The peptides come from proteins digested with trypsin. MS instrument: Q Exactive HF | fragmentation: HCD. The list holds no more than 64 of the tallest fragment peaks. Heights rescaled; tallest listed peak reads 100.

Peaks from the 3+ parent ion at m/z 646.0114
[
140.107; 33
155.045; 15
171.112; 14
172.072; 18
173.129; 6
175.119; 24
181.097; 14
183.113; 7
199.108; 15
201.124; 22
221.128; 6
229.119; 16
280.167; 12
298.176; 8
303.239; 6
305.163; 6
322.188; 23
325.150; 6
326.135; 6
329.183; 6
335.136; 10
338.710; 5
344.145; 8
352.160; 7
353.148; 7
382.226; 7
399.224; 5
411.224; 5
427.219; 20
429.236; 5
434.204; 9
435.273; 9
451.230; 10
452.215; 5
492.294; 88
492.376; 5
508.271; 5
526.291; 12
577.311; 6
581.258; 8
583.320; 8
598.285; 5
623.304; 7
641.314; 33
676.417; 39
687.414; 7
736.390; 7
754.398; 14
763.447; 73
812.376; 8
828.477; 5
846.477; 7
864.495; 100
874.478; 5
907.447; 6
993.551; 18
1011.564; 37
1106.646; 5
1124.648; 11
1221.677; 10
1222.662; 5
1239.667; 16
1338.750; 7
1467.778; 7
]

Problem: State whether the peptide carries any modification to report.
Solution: The answer is yes: propionylation on K13.

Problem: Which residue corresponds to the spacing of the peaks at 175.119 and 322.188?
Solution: Taking the difference yields 147.069, in agreement with phenylalanine (F), residue mass 147.068.

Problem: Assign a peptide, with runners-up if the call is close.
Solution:
* GNPTVEVDLFTSK(+56.03)GLFR, probability 90%

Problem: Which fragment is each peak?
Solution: 155.045 b2-NH3; 171.112 int(GL); 172.072 b2; 173.129 int(TV-CO); 175.119 y1; 181.097 int(PT-H2O); 183.113 int(TV-H2O); 199.108 int(PT); 201.124 int(TV); 229.119 int(VE); 280.167 int(PTV-H2O); 298.176 int(PTV); 305.163 y2-NH3; 322.188 y2; 326.135 int(EVD-H2O); 329.183 int(SK(+56.03)G); 338.710 y5^2; 344.145 int(EVD); 352.160 b4-H2O; 353.148 b4-NH3; 382.226 y6^2; 427.219 int(PTVE); 429.236 int(TVEV); 435.273 y3; 451.230 b5-H2O; 452.215 b5-NH3; 492.294 y4; 526.291 int(PTVEV); 581.258 b6-NH3; 598.285 b6; 641.314 int(PTVEVD); 676.417 y5; 763.447 y6; 812.376 b8; 846.477 y7-H2O; 864.495 y7; 907.447 b9-H2O; 993.551 y8-H2O; 1011.564 y8; 1106.646 y9-H2O; 1124.648 y9; 1239.667 y10; 1338.750 y11; 1467.778 y12

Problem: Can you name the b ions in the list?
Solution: b2, b6 and b8.

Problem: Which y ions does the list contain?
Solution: y1, y2, y3, y4, y5, y6, y7, y8, y9, y10, y11 and y12.

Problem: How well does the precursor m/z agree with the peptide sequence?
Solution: m/z (calc) = 646.0107; error = +1.1 ppm.

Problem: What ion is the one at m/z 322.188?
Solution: The ion observed at m/z 322.188 is y2. It represents the last 2 residues (FR), charge 1+.